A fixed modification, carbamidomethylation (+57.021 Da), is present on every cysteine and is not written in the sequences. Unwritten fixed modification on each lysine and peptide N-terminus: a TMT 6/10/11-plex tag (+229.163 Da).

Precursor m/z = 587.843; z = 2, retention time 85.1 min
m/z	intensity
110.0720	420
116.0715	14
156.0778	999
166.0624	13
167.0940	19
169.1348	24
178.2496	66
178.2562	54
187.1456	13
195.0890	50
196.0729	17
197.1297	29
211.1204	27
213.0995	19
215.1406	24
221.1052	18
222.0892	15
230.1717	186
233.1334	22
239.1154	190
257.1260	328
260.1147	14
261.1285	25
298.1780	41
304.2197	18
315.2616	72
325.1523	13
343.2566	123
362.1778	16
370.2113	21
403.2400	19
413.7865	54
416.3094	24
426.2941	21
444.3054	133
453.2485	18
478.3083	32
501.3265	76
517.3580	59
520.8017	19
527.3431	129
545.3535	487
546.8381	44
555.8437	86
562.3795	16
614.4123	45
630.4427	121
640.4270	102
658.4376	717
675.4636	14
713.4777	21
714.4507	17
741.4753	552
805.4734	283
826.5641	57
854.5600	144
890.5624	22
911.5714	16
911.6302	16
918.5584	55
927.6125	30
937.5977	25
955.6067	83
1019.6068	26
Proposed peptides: {"LTTLM[Oxidation]ITH": "firm, 99%"}
Modifications: oxidation on M5 | Formula: C49[13C]4H92N11[15N]O15S | Bond coverage: 7 of 7 | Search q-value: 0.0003 | From protein: ABC transporter related (Dhaf_2830, B8FXD5) | Organism: Desulfitobacterium hafniense | Residues the ladder does not order: none
Matched peaks:
110.0720: imm(H)
156.0778: y1
187.1456: internal TL-CO
197.1297: internal TL-H2O
215.1406: internal TL
230.1717: whole tag
233.1334: internal LM[Oxidation]-CO
239.1154: y2-H2O
257.1260: y2
261.1285: internal LM[Oxidation]
315.2616: a1
343.2566: b1
362.1778: internal TLM[Oxidation]
370.2113: y3
416.3094: a2
426.2941: b2-H2O
444.3054: b2
453.2485: y4-CH4SO
517.3580: a3
527.3431: b3-H2O
545.3535: b3
555.8437: p-CH4SO++
630.4427: a4
640.4270: b4-H2O
658.4376: b4
741.4753: b5-CH4SO
805.4734: b5
854.5600: b6-CH4SO
890.5624: a6
918.5584: b6
955.6067: b7-CH4SO
1019.6068: b7

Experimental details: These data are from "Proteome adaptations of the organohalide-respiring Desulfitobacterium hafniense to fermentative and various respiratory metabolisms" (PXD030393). The sample was taken from Desulfitobacterium hafniense DCB-2. Recorded for this sample: strain: DCB-2; material: cells; extract: OFF-Gel peptide fraction; fraction: 10. enzyme=trypsin. Measured on Orbitrap Fusion Lumos (HCD).